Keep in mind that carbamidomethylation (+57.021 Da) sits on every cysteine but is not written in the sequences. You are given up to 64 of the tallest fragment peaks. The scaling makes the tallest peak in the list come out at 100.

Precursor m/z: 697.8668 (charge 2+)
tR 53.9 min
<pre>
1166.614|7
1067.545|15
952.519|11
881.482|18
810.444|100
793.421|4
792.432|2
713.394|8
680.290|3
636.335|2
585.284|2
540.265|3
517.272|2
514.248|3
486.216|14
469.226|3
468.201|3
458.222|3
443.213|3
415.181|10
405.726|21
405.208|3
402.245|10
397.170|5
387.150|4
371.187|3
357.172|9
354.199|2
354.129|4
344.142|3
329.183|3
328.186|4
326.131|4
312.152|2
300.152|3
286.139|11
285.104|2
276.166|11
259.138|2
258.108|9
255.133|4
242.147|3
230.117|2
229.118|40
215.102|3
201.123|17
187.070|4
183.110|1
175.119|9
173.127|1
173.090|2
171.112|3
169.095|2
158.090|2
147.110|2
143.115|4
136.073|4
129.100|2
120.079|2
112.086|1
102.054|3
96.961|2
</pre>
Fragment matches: 175.119 y1 +R; 402.245 y3 +LN; 517.272 y4 +D; 713.394 y6 +PV; 810.444 y7 +P; 405.726 y7++; 881.482 y8 +A; 952.519 y9 +A; 1067.545 y10 +D; 1166.614 y11 +V; 229.118 b2 +VE; 328.186 b3 +V; 443.213 b4 +D; 514.248 b5 +A; 585.284 b6 +A; 158.090 y1-NH3; 792.432 y7-H2O; 793.421 y7-NH3; 201.123 a2; 187.070 internal-DA; 215.102 internal-VD; 258.108 internal-DAA; 286.139 internal-VDA; 312.152 internal-PVD; 344.142 internal-EVD; 415.181 internal-EVDA; 636.335 internal-PPVDLN; 102.054 E immonium; 112.086 R-NH3 immonium
Rank 1: VEVDAAPPVDLNR, 0.99
Elemental formula: C60H99N17O21
Precursor mass error: -0.8 ppm
Share of listed intensity explained: 73%
Cleavages seen: 9 of 12
Source protein: Keratin, type I cuticular Ha5 (KRT35, Q92764)
Position in protein: 252-264
Species: Homo sapiens
Specificity: one end was not made by the enzyme

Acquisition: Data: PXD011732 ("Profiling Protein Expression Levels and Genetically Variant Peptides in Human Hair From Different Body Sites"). Species: Homo sapiens. Enzymatic digestion was performed using trypsin. Instrument used: Q Exactive. Fragmentation used: HCD.